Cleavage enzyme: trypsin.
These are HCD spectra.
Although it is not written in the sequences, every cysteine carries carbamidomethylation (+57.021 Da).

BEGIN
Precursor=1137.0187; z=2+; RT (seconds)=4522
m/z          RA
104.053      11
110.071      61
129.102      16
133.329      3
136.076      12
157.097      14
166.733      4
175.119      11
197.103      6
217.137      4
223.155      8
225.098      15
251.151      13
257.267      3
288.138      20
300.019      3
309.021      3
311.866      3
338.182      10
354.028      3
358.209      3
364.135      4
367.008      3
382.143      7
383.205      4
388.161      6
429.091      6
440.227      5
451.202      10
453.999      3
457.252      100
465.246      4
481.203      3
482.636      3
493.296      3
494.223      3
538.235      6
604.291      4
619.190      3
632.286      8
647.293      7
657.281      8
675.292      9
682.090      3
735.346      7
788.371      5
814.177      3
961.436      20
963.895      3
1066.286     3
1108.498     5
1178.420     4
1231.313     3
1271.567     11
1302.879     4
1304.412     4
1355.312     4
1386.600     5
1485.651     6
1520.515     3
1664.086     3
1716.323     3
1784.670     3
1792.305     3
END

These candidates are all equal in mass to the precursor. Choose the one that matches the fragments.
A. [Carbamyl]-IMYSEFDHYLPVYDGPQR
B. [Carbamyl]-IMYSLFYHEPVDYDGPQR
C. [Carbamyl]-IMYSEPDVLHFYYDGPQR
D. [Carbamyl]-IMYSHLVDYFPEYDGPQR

Select D ([Carbamyl]-IMYSHLVDYFPEYDGPQR).

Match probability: 99%
Fragment matches: Imm-M 104.053 | Imm-H 110.071 | a1 129.102 | Imm-Y 136.076 | b1 157.097 | y1 175.119 | SH-CO internal 197.103 | HL-CO internal 223.155 | SH internal 225.098 | HL internal 251.151 | b2 288.138 | SHL internal 338.182 | MYS-H2O internal 364.135 | MYS internal 382.143 | y3-NH3 383.205 | YSH internal 388.161 | y4-NH3 440.227 | b3 451.202 | y4 457.252 | HLVD internal 465.246 | b4 538.235 | a5 647.293 | b5-H2O 657.281 | b5 675.292 | y6 735.346 | b6 788.371 | y8 961.436 | y9 1108.498 | y10 1271.567 | y11 1386.600 | y12 1485.651